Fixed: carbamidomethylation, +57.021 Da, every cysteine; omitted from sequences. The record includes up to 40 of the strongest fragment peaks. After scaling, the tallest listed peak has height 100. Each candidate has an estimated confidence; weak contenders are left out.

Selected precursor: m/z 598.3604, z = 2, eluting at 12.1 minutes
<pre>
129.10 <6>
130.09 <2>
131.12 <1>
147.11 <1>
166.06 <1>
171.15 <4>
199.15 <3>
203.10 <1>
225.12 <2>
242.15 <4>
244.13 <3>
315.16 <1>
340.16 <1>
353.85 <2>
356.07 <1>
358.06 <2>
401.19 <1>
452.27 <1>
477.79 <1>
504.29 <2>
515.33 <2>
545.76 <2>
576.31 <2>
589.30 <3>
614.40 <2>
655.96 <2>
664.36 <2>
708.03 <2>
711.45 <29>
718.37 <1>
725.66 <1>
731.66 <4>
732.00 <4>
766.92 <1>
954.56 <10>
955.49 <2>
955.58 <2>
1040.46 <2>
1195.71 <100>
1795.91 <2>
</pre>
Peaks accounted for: y4 515.33 | y5 +V 614.40 | y6 +P 711.45 | y8 +DK 954.56 | y8++ 477.79 | b2 +LQ 242.15 | b2-NH3 225.12 | b3-NH3 340.16 | b6-NH3 664.36 | precursor 1195.71
Potential peptides: {"LQDKPVLLNR": "90%"}
Chemical formula: C53H94N16O15 | Monoisotopic mass: 1194.7085 Da | Precursor error: -1.8 ppm | Share of listed intensity explained: 69% | Cleavages seen: 4 of 9 | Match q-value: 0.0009 | Observed mass: 1194.706 Da | Order taken from the database: L1-Q2, D3-K4, L7-R10

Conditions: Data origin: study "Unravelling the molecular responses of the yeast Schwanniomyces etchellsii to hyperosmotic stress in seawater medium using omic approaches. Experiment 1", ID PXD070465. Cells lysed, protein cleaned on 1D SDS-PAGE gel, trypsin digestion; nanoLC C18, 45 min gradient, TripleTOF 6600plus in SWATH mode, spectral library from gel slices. Sample conditions: organism: Schwanniomyces etchellsii; strain: CECT 11406; material: yeast cells. The digesting enzyme was trypsin. Run on TripleTOF 6600+.